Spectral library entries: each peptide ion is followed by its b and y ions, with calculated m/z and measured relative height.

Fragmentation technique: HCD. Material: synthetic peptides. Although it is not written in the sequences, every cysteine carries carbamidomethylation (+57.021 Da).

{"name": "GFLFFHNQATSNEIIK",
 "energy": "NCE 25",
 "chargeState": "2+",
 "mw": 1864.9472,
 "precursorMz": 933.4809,
 "mzs": [147.11,205.10,260.20,318.18,373.28,465.25,502.32,531.76,582.29,612.32,616.37,627.83,682.82,701.36,703.40,747.34,749.38,774.89,803.89,804.45,831.44,860.43,863.42,875.48,904.97,991.48,1003.54,1062.52,1117.58,1163.56,1250.60,1254.64,1364.64,1401.71,1493.68,1548.78,1606.76,1719.85],
 "intensities": [480,240,809,849,320,400,150,20,20,230,110,809,80,779,280,999,679,769,330,360,500,120,370,490,70,310,330,350,859,220,100,829,80,390,320,120,360,140],
 "ann": ["y1","b2","y2","b3","y3","b4","y4","b9(2+)","b10(2+)","b5","y5","y11(2+)","b12(2+)","y12(2+)","y6","b13(2+)","b6","y13(2+)","b14(2+)","y7","y14(2+)","b15(2+)","b7","y8","y15(2+)","b8","y9","b9","y10","b10","b11","y11","b12","y12","b13","y13","b14","b15"]}

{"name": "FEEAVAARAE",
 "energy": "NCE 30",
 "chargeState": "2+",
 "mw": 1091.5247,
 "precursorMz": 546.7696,
 "mzs": [148.06,219.10,277.12,308.67,375.20,406.16,446.24,473.24,477.20,517.27,576.27,616.34,687.38,816.42,874.44,945.46],
 "intensities": [20,20,839,30,90,290,300,10,230,989,30,609,559,999,20,130],
 "ann": ["y1","y2","b2","y6(2+)","y3","b3","y4","b9(2+)","b4","y5","b5","y6","y7","y8","b8","y9"]}

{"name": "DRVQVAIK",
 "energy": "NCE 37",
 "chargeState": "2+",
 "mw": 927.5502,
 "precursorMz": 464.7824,
 "mzs": [147.11,250.13,260.20,272.14,299.67,331.23,371.20,407.27,430.30,499.26,598.33,657.43,669.37,782.45],
 "intensities": [500,110,140,60,40,50,70,40,10,519,619,10,999,140],
 "ann": ["y1","b4(2+)","y2","b2","b5(2+)","y3","b3","y7(2+)","y4","b4","b5","y6","b6","b7"]}

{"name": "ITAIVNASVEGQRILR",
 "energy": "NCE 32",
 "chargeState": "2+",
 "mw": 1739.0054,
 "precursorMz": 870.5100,
 "mzs": [175.12,215.14,286.18,288.20,399.26,401.29,498.33,564.83,621.85,671.38,683.41,727.93,742.47,763.44,813.97,970.58,998.55,1055.57,1057.61,1128.65,1183.63,1242.69,1339.73,1341.76,1452.82,1565.90],
 "intensities": [681,136,454,68,272,91,68,227,91,159,68,182,409,318,227,45,45,999,114,114,159,272,68,182,45,250],
 "ann": ["y1","b2","b3","y2","b4","y3","b5","y10(2+)","y11(2+)","y12(2+)","b7","y13(2+)","y6","y14(2+)","y15(2+)","y8","b10","b11","y9","y10","b12","y11","b13","y12","b14","b15"]}

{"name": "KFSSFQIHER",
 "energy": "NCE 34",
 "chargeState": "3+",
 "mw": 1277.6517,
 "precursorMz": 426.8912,
 "mzs": [175.12,221.11,276.17,277.66,304.16,341.69,415.22,441.22,450.23,458.74,502.25,554.30,575.79,597.30,682.36,725.36,829.43,916.46,1003.50],
 "intensities": [490,280,50,60,340,40,180,999,100,130,170,559,60,80,290,30,140,160,100],
 "ann": ["y1","y3(2+)","b2","y4(2+)","y2","y5(2+)","y6(2+)","y3","b4","y7(2+)","y8(2+)","y4","y9(2+)","b5","y5","b6","y6","y7","y8"]}

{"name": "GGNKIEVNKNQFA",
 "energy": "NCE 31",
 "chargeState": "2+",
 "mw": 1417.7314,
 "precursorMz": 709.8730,
 "mzs": [115.05,229.09,237.12,357.19,365.18,470.27,470.76,479.22,527.79,591.81,595.83,599.31,607.32,665.35,681.36,698.38,721.36,812.43,820.43,940.52,949.47,1054.56,1062.56,1182.62],
 "intensities": [40,140,230,509,80,999,40,80,190,509,170,599,250,529,180,659,450,220,280,180,579,140,390,130],
 "ann": ["b2","b3","y2","b4","y3","b5","b9(2+)","y4","b10(2+)","b11(2+)","y10(2+)","b6","y5","b12(2+)","y12(2+)","b7","y6","b8","y7","b9","y8","b10","y9","b11"]}

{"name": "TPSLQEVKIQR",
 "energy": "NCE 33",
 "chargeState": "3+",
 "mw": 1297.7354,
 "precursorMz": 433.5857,
 "mzs": [175.12,199.11,272.68,303.18,322.22,386.74,416.26,442.25,450.77,507.31,527.28,544.36,550.82,599.35,643.42,772.47,883.49,900.53,1100.64],
 "intensities": [180,130,80,180,140,20,529,430,220,280,20,500,999,240,310,400,90,380,30],
 "ann": ["y1","b2","y4(2+)","y2","y5(2+)","y6(2+)","y3","b8(2+)","y7(2+)","y8(2+)","b5","y4","y9(2+)","y10(2+)","y5","y6","b8","y7","y9"]}

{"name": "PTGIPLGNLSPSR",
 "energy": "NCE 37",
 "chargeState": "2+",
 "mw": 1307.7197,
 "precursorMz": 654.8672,
 "mzs": [175.12,199.11,256.13,359.20,369.21,446.24,470.76,559.32,673.36,730.38,843.47,940.52,1053.61,1110.63,1211.67],
 "intensities": [20,100,360,30,60,40,40,20,20,100,60,999,10,90,50],
 "ann": ["y1","b2","b3","y3","b4","y4","y9(2+)","y5","y6","y7","y8","y9","y10","y11","y12"]}

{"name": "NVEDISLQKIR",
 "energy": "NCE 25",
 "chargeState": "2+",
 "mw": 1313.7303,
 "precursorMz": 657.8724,
 "mzs": [175.12,214.12,288.20,343.16,416.30,429.28,458.19,486.80,544.36,551.32,570.82,571.27,600.85,744.47,857.56,899.45,972.58,1027.54,1101.63,1140.63],
 "intensities": [219,801,146,219,135,62,520,114,177,874,10,166,239,801,364,42,572,10,999,104],
 "ann": ["y1","b2","y2","b3","y3","y7(2+)","b4","y8(2+)","y4","y9(2+)","b10(2+)","b5","y10(2+)","y6","y7","b8","y8","b9","y9","b10"]}

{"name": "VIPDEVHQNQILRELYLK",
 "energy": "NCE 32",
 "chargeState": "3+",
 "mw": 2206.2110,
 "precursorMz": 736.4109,
 "mzs": [147.11,213.16,260.20,423.26,536.34,554.28,645.38,665.39,709.41,777.94,821.49,827.48,892.00,892.99,934.57,949.51,998.04,1047.66,1175.71,1289.76,1417.82,1554.88],
 "intensities": [301,241,144,84,36,12,36,24,108,493,60,144,205,60,72,229,999,36,12,108,84,48],
 "ann": ["y1","b2","y2","y3","y4","b5","y10(2+)","y5","y11(2+)","y12(2+)","y6","y13(2+)","y14(2+)","b15(2+)","y7","y15(2+)","y16(2+)","y8","y9","y10","y11","y12"]}